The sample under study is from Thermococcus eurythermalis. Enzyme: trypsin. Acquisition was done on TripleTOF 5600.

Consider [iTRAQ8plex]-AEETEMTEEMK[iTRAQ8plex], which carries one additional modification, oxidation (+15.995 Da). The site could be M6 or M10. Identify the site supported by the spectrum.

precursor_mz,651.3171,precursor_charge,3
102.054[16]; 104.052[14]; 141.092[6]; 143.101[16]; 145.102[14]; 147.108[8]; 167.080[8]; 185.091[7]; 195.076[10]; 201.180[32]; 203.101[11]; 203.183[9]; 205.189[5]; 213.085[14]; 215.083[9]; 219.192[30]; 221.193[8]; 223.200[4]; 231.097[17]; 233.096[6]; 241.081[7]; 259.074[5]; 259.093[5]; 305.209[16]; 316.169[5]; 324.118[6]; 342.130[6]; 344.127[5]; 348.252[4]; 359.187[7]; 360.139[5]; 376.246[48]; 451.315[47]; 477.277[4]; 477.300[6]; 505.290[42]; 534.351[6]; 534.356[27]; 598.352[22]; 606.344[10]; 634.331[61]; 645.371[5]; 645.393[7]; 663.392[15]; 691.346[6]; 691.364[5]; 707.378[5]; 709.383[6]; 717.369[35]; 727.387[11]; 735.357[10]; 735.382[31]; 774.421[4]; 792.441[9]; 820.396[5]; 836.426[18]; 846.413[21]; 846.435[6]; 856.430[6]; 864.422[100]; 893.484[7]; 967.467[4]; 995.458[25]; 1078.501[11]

Localized to M10: [iTRAQ8plex]-AEETEMTEEM[Oxidation]K[iTRAQ8plex]. The evidence from y2 at 598.352, y3 at 727.387 and b6 at 995.458 fits M10 and not M6.

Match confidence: 0.99
Fragment assignments:
864.422	b5
634.331	b3
376.246	b1
451.315	y1
505.290	b2
717.369	b4-H2O
735.382	b4
995.458	b6
598.352	y2
846.413	b5-H2O
836.426	a5
231.097	internal ET
305.209	intact tag
102.054	E immonium
663.392	y3-CH4SO
104.052	M immonium
213.085	internal ET-H2O
1078.501	b7-H2O
727.387	y3
203.101	internal ET-CO
606.344	a3
215.083	internal MT-H2O
792.441	y4-CH4SO
241.081	internal EE-H2O
893.484	y5-CH4SO
477.300	a2
342.130	internal EET-H2O
856.430	y4
534.351	y2-CH4SO
233.096	internal MT
709.383	y3-H2O
259.093	internal EE
360.139	internal EET
707.378	a4
348.252	a1
967.467	a6